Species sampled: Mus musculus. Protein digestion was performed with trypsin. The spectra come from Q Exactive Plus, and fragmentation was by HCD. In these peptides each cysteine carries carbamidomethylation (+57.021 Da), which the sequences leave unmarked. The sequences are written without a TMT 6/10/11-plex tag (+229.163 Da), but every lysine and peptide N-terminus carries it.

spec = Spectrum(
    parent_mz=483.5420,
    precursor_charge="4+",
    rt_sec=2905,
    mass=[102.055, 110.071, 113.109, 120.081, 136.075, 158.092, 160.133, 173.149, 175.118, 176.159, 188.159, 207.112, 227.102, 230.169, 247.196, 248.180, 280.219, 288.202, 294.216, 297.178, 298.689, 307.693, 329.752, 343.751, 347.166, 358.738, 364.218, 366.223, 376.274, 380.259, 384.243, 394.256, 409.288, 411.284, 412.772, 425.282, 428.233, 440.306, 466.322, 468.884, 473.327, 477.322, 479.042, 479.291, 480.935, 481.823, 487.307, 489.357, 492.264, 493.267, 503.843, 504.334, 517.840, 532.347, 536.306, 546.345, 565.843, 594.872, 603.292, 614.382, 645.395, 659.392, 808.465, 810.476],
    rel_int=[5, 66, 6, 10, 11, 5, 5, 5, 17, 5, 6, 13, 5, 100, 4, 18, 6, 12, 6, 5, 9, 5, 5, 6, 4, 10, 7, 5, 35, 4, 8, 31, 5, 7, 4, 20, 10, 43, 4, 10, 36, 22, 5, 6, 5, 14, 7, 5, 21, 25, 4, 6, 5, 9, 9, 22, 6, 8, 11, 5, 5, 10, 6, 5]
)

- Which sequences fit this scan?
  KVYLEPEHTK
Certainty: 99%
Next best: -

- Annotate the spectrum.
  376.274 [y1], 477.322 [y2], 614.382 [y3], 307.693 [y3(2+)], 294.216 [b1(2+)], 343.751 [b2(2+)], 425.282 [b3(2+)], 481.823 [b4(2+)], 546.345 [b5(2+)], 594.872 [b6(2+)], 659.392 [b7(2+)], 298.689 [y3-18(2+)], 479.042 [p-18(4+)], 479.291 [p-17(4+)], 102.055 [Imm-E], 110.071 [Imm-H], 136.075 [Imm-Y], 230.169 [whole tag]

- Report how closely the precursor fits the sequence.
  The calculated m/z comes out at 483.5447, for an error of -5.6 ppm.

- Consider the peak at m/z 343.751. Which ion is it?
  Ion b2(2+) is the peak at m/z 343.751: the first 2 residues (KV), charge 2+.

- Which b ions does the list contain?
  b1, b2, b3, b4, b5, b6 and b7.